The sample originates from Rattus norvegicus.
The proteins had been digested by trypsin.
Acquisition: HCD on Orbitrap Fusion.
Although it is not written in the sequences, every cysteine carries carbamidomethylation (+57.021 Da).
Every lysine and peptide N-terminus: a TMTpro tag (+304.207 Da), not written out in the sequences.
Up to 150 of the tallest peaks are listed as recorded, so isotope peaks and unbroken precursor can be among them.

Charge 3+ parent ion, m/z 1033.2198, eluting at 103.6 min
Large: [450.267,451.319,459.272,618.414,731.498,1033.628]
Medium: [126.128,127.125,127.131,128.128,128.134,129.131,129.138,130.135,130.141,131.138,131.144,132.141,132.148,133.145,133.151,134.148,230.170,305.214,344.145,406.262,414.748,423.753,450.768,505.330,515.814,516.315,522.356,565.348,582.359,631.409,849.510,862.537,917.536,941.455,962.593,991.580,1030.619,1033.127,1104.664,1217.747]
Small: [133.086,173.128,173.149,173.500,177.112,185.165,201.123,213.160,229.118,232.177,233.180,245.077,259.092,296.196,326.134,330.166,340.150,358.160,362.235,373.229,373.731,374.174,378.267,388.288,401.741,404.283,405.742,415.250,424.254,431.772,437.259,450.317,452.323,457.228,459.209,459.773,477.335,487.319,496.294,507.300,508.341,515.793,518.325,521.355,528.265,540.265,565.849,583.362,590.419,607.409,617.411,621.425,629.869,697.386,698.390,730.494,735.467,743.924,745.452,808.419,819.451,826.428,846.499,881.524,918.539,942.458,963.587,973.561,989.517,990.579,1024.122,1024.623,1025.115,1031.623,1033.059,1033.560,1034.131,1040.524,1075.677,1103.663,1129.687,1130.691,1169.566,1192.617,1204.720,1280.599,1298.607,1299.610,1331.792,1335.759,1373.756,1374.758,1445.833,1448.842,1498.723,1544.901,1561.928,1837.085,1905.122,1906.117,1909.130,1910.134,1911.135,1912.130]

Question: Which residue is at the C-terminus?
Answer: K (lysine).

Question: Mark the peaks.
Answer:
- 451.319: y1
- 582.359: y2
- 697.386: y3
- 826.428: y4
- 941.455: y5
- 1040.524: y6
- 1169.566: y7
- 1298.607: y8
- 1498.723: y10
- 404.283: b1
- 518.325: b2
- 631.409: b3
- 745.452: b4
- 846.499: b5
- 917.536: b6
- 1030.619: b7
- 1129.687: b8
- 1373.756: b10
- 808.419: y4-H2O
- 1280.599: y8-H2O
- 326.134: VED-H2O internal
- 330.166: SLE internal
- 340.150: EDI-H2O internal
- 344.145: VED internal
- 358.160: EDI internal
- 457.228: LVED internal
- 459.209: SLEE internal
- 305.214: intact tag
- 126.128: reporter
- 127.125: reporter
- 127.131: reporter
- 128.128: reporter
- 128.134: reporter
- 129.131: reporter
- 129.138: reporter
- 130.135: reporter
- 130.141: reporter
- 131.138: reporter
- 131.144: reporter
- 132.141: reporter
- 132.148: reporter
- 133.145: reporter
- 133.151: reporter
- 134.148: reporter
- 452.323: y1 isotope
- 583.362: y2 isotope
- 698.390: y3 isotope
- 918.539: b6 isotope
- 942.458: y5 isotope
- 1031.623: b7 isotope
- 1130.691: b8 isotope
- 1299.610: y8 isotope
- 1374.758: b10 isotope

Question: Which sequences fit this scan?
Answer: VNINTALVEDIISLEEVDEDMK
Assignment confidence: 99%
Probably co-isolated: TVLIMELINNVAK (2+), giving b2 505.330, y2 522.356, b3 618.414, y3 621.425, b4 731.498, y4 735.467, y5 849.510, b5 862.537, y6 962.593, b6 991.580, y7 1075.677, b7 1104.664, y8 1204.720, b8 1217.747, b9 1331.792, y9 1335.759, b10 1445.833, y10 1448.842, b11 1544.901, y11 1561.928